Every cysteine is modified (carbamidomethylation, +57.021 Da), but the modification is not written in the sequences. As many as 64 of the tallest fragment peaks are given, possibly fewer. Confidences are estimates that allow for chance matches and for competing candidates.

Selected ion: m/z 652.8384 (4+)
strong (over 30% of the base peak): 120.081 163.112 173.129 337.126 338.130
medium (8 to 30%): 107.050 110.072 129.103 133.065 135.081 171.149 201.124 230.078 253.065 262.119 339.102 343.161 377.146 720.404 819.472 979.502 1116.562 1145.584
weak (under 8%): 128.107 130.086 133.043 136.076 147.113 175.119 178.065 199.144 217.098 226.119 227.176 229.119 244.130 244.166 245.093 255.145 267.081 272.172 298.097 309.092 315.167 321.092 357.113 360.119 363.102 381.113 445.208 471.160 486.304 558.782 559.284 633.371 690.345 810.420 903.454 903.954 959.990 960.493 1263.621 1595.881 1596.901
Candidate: SLFNDLIADKDLFHCVSFTLPR
P(correct): 99%
PTMs: only the fixed ones | Formula: C119H182N30O34S | Theoretical neutral mass: 2607.3155 Da | Backbone bonds with an ion: 13 of 21 | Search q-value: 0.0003 | Source protein: Alpha-2-macroglobulin (A2M, F6QAD8) | Location: 72-93 | Precursor neutral mass: 2607.324 Da
Ions assigned: 110.072 [immonium H], 120.081 [immonium F], 133.043 [immonium C(cam)], 173.129 [a2+], 175.119 [y1+], 201.124 [b2+], 255.145 [y2-NH3+], 272.172 [y2+], 315.167 [internal-ADK], 343.161 [internal-NDL], 377.146 [internal-FND], 445.208 [b4-NH3+], 486.304 [y4+], 558.782 [y9++], 559.284 [y9++ isotope], 633.371 [y5+], 690.345 [b6+], 720.404 [y6+], 810.420 [y13++], 819.472 [y7+], 903.454 [y15++], 903.954 [y15++ isotope], 959.990 [y16++], 960.493 [y16++ isotope], 979.502 [y8+], 1116.562 [y9+], 1263.621 [y10+]

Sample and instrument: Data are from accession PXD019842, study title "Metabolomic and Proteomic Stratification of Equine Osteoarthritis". The material is from Equus caballus. Conditions of this sample: material: synovial fluid; extract: native (no depletion). The protease used was trypsin. Tandem mass spectra were obtained on Q Exactive.